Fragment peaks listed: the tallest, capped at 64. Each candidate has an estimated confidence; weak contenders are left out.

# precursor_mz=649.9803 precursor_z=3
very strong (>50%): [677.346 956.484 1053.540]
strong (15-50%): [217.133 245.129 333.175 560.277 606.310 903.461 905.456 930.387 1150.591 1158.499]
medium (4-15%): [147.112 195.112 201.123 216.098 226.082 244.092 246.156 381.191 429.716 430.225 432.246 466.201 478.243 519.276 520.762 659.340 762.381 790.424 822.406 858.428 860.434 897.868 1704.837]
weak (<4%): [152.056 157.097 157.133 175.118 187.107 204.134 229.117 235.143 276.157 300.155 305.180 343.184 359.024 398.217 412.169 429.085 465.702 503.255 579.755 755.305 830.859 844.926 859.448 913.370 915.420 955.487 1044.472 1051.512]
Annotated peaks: y1 at 147.11, a2 at 216.10, b2-H2O at 226.08, b2 at 244.09, y2 at 276.16, internal DAI at 300.16, y3 at 333.18, y4 at 432.25, b8^2+ at 465.70, y5 at 519.28, b10^2+ at 579.76, y6 at 606.31, y7-H2O at 659.34, y7 at 677.35, y8 at 790.42, y9 at 905.46, b8-NH3 at 913.37, b8 at 930.39, b10 at 1158.50, y16 at 1704.84
What it could be: {"NEQDRTDAIDIASSVGEK": "99%"}
Modified residues: none; Formula: C78H130N24O34; Calculated monoisotopic mass: 1946.9181 Da; Matched intensity: 38%; Bonds covered: 11 of 17; Observed mass: 1946.919 Da; Order not fixed by the main ion series: N1-E2, Q3-A8

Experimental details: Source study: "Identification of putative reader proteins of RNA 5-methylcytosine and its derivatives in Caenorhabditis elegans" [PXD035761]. Biological source: Caenorhabditis elegans. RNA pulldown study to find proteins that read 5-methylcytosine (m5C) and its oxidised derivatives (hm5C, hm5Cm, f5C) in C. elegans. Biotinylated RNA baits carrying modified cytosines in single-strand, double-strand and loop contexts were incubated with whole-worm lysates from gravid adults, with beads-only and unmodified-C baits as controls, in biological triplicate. Experimental condition: material: whole worm lysate, RNA bait pulldown; time: gravid adult; medium: NGM plates with E. coli HB101. The proteins had been digested by trypsin. Instrument for these spectra: Q Exactive. Peaks come from MaxQuant's processed lists, in which most multiply charged fragments are given as 1+.